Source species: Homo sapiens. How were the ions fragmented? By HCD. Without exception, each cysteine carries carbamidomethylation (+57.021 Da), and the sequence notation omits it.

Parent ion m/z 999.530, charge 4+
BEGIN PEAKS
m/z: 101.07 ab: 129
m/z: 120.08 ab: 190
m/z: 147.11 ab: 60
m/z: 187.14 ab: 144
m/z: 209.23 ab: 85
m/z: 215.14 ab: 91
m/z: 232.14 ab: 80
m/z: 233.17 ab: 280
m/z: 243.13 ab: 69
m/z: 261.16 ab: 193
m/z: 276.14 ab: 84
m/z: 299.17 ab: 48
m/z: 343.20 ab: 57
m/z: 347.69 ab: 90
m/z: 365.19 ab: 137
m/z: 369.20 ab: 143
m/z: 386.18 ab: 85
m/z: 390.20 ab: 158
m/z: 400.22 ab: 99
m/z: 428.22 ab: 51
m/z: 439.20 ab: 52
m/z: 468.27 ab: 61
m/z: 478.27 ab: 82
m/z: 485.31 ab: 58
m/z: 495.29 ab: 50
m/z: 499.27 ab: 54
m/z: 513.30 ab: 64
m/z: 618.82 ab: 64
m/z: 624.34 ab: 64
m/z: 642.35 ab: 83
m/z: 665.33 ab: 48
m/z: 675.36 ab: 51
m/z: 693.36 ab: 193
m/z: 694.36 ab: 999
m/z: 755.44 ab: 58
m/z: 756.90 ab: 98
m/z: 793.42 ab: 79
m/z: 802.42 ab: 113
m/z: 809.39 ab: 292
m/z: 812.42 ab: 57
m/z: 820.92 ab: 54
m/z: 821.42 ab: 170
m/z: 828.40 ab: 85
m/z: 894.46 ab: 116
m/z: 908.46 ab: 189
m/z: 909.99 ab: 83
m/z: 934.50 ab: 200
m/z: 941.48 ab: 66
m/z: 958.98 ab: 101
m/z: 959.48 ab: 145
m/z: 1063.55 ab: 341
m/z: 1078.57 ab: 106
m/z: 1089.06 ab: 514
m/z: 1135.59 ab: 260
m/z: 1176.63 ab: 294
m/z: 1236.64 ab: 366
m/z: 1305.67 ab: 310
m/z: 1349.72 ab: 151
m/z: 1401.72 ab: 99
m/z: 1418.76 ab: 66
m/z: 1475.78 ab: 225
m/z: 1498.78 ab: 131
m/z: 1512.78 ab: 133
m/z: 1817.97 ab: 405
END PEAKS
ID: STNTAM(+15.99)IQTSKTEITELRRTLQGLEIELQSQLSMK (prob. 0.90)
Chemical formula: C167H292N48O60S2
Bonds covered: 13 of 34
What each peak is:
immonium Q 101.07
y1 147.11
LQG internal 299.17
IQT internal 343.20
y3 365.19
TLQG internal 400.22
QGLE internal 428.22
y4 478.27
y6 693.36
y14-18(2+) 793.42
y14(2+) 802.42
y7 821.42
y8 934.50
y9 1063.55
y10 1176.63
y11 1305.67
y23-17(2+) 1349.72
y12 1418.76
y13 1475.78
y16 1817.97